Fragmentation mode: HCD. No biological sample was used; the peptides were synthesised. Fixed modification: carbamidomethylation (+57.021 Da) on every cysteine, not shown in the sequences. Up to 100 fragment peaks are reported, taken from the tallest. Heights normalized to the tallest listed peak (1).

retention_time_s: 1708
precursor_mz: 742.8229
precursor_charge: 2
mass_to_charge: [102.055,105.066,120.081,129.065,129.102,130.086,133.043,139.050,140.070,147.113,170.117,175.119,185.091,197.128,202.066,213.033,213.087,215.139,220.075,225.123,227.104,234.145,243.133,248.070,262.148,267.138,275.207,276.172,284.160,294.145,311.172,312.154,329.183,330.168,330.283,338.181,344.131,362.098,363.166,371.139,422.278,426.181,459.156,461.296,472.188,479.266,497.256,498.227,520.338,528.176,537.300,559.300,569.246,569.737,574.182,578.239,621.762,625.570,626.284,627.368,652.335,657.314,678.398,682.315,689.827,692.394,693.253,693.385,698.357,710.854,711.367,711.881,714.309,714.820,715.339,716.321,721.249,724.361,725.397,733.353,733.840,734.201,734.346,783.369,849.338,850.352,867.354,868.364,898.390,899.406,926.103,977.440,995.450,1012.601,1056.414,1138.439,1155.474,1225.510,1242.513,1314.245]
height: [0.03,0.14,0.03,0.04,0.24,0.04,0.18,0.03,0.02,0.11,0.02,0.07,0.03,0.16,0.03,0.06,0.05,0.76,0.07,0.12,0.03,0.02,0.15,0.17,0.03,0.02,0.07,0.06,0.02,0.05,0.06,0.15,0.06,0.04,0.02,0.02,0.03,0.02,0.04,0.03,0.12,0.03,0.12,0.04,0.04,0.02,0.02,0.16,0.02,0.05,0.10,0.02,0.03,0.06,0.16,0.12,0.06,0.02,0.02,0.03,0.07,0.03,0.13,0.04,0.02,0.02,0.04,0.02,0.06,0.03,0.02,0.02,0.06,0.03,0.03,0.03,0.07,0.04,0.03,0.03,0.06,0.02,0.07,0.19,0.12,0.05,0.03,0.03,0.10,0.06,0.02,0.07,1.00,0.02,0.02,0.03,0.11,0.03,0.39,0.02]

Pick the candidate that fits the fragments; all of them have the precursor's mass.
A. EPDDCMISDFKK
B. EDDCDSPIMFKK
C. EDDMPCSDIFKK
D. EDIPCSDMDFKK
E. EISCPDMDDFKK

E, sequence EISCPDMDDFKK.

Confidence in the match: almost certain
Assigned peaks: 147.113: y1; 275.207: y2; 422.278: y3; 537.300: y4; 652.335: y5; 783.369: y6; 898.390: y7; 995.450: y8; 498.227: y8++; 1155.474: y9; 578.239: y9++; 1242.513: y10; 621.762: y10++; 243.133: b2; 330.168: b3; 129.102: y1-H2O; 130.086: y1-NH3; 977.440: y8-H2O; 1138.439: y9-NH3; 569.737: y9-NH3++; 225.123: b2-H2O; 312.154: b3-H2O; 472.188: b4-H2O; 569.246: b5-H2O; 102.055: a1; 215.139: a2; 185.091: PD-CO internal; 213.087: PD internal; 220.075: SC-CO internal; 248.070: SC internal; 276.172: FK internal; 362.098: DMD internal; 459.156: PDMD internal; 574.182: PDMDD internal; 721.249: PDMDDF internal; 120.081: Imm-F; 133.043: Imm-C(cam)